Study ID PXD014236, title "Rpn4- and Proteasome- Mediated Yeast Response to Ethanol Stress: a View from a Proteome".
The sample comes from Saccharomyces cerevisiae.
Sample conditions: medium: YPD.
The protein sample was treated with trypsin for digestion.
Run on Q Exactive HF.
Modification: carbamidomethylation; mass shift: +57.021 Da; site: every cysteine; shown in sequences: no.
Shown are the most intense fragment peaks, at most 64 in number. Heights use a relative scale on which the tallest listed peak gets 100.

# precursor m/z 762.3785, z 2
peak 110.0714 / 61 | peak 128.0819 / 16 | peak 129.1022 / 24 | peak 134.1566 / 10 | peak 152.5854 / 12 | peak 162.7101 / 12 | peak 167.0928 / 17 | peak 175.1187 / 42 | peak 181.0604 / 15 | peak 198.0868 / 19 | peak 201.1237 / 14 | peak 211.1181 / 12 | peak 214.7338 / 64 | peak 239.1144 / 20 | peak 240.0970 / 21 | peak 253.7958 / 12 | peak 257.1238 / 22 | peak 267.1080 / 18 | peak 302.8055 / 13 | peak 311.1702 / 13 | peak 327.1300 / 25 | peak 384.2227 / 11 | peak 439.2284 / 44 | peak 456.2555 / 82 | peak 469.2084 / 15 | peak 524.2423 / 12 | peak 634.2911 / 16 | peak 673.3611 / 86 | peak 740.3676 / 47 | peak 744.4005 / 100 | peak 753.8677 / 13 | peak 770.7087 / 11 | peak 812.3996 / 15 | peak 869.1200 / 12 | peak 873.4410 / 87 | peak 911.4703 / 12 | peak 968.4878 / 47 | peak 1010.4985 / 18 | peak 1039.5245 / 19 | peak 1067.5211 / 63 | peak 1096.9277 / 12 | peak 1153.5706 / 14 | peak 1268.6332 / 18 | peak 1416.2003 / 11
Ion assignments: y(1) at 175.1187 | y(6) at 673.3611 | y(7) at 744.4005 | y(8) at 873.4410 | y(9) at 1010.4985 | y(10) at 1067.5211 | b(2) at 257.1238 | b(2)-H2O at 239.1144 | b(2)-NH3 at 240.0970 | b(3)-NH3 at 327.1300 | b(4)-H2O at 439.2284 | b(6)-NH3 at 634.2911 | prec-NH3 2+ at 753.8677 | internal SL at 201.1237 | internal HE at 267.1080 | imm. H at 110.0714
Proposed sequence: QQSLGHEAPTNVSR
Est. probability: 0.99
PTMs: none
Calculated monoisotopic mass: 1522.7488 Da
Precursor error: -4.2 ppm
Matched intensity: 53%
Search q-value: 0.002
From protein: GTPase-activating protein GYP5 (GYP5, Q12344)
Precursor neutral mass: 1522.742 Da
Order not shown by the fragments: S3-L4, P9-S13
Further peaks fit a co-eluting peptide: QSGVNAGVQNNPPSR (2+), giving y(4) at 456.2555 | y(7) at 812.3996 | y(8) at 911.4703 | y(9) at 968.4878 | y(10) at 1039.5245 | y(11) at 1153.5706